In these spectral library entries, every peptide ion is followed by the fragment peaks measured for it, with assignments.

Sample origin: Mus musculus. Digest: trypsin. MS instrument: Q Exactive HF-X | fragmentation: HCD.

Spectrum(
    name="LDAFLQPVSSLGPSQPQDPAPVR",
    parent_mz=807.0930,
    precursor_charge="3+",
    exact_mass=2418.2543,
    mass_to_charge=[169.134,175.119,183.149,185.092,197.129,199.108,201.124,226.119,227.102,229.119,233.165,262.119,300.155,334.140,356.145,361.187,371.242,375.240,419.230,429.255,440.238,447.225,466.272,539.331,547.284,560.310,586.332,646.352,654.361,688.367,698.370,707.378,757.395,774.410,782.422,879.469,918.517,952.607,975.062,990.504,1007.524,1031.609,1065.709,1081.161,1094.554,1100.579,1110.557,1191.615,1199.626,1226.598,1228.670,1248.632,1255.658,1327.703,1341.837,1361.724,1365.716,1369.705,1370.712,1512.811,1530.610,1535.793,1731.941],
    I=[16,20,9,9,13,10,17,13,11,14,12,55,17,14,11,20,9,10,9,7,14,19,5,85,21,7,10,11,11,15,8,12,13,20,9,100,27,7,27,8,8,21,8,9,8,6,5,16,5,4,4,19,4,4,6,4,4,4,4,4,3,5,3],
    assignment=["internal-PV-CO","y1","","internal-PS","internal-PV","","a2","internal-QP","","b2","","","b3","internal-DAF","","","y3","","a4","","y8 2+","b4","","y5","","b5","","","y6","b6","","y20 3+","","","y7","y8","","","","y9-NH3","y9","","","","y10","","","y11","","","b12","y12","","","","y13","","","","","","y15",""]
)
Confidence: 0.99